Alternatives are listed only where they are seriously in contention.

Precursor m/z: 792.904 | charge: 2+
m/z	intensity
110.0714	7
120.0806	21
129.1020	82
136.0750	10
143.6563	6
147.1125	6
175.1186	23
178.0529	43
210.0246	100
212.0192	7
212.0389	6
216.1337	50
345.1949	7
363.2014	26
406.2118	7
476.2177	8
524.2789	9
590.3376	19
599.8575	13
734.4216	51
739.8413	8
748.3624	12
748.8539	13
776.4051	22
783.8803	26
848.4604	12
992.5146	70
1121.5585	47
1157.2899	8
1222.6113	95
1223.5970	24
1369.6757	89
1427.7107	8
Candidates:
  SKFTEGSNPLFTTR: 99%
Formula: C70H109N19O23
Theoretical neutral mass: 1583.7944 Da
Explained intensity: 54%
Cleavages seen: 8 of 13
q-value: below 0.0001
Taxon: Drosophila melanogaster
Precursor neutral mass: 1583.793 Da
Interpreted peaks:
m/z 1222.61: y11
m/z 1369.68: y12
m/z 992.51: y9
m/z 734.42: y6
m/z 216.13: b2
m/z 1121.56: y10
m/z 363.20: b3
m/z 175.12: y1
m/z 120.08: immonium F
m/z 848.46: y7
m/z 524.28: y4
m/z 345.19: b3-18

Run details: Organism(s): Drosophila melanogaster. Experimental condition: material: whole larvae lysate; extract: anti-Myc immunoprecipitation. Enzymatic digestion was performed using trypsin. Source instrument: Q Exactive.